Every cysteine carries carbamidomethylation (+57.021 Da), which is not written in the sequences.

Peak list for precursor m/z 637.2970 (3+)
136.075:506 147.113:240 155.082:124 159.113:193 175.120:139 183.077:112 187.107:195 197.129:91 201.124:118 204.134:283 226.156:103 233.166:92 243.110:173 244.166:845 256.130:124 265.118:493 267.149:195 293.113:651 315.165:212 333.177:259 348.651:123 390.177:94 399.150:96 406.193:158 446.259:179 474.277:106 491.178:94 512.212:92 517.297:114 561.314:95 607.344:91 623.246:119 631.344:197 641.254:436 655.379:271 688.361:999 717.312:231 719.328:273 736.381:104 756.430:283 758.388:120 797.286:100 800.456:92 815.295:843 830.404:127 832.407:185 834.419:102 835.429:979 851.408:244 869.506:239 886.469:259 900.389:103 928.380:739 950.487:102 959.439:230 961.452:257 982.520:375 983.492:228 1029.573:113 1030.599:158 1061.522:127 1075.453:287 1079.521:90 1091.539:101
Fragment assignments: none
Candidates: none found
Observed mass: 1908.869 Da

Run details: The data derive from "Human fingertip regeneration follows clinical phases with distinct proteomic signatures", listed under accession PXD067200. Species of origin: Homo sapiens. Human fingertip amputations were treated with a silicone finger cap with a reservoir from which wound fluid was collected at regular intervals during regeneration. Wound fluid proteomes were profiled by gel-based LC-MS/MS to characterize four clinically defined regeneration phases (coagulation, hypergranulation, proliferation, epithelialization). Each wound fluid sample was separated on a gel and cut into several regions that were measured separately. Protease used: trypsin. The experiment used Q Exactive HF as its mass spectrometer.